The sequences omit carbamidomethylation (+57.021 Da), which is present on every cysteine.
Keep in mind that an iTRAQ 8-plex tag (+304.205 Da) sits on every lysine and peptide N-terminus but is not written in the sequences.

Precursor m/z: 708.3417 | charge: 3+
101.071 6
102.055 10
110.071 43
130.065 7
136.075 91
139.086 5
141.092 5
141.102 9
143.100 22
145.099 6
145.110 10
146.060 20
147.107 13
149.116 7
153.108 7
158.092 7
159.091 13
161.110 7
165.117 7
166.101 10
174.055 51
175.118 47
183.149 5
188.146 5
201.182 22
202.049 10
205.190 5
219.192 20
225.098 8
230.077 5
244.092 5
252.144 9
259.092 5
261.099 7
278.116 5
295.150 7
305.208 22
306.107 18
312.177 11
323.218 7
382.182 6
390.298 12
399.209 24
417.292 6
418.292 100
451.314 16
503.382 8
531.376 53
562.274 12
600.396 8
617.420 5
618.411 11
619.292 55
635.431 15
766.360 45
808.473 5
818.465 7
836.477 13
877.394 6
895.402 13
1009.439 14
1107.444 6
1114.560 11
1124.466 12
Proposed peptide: LISW[Dioxidation]YDNEFGYSHR
P(correct): 90%
Elemental formula: C90[13C]7H135N24[15N]O29
Monoisotopic mass: 2122.0063 Da
Explained peaks:
- 102.055: E immonium
- 110.071: H immonium
- 136.075: Y immonium
- 158.092: y1-NH3
- 159.091: W immonium
- 175.118: y1
- 225.098: SH internal
- 230.077: DN internal
- 244.092: NE internal
- 295.150: y2-NH3
- 306.107: SW[Dioxidation] internal
- 312.177: y2
- 382.182: y3-NH3
- 390.298: a1
- 399.209: y3
- 418.292: b1
- 503.382: a2
- 531.376: b2
- 562.274: y4
- 600.396: b3-H2O
- 618.411: b3
- 619.292: y5
- 766.360: y6
- 818.465: b4-H2O
- 836.477: b4
- 877.394: y7-H2O
- 895.402: y7
- 1009.439: y8
- 1107.444: y9-NH3
- 1114.560: b6
- 1124.466: y9

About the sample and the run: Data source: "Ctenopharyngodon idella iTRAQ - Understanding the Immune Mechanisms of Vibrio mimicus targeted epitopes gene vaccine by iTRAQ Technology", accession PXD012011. Taxonomy: Ctenopharyngodon idella. Proteolysis: trypsin. Recorded on Q Exactive.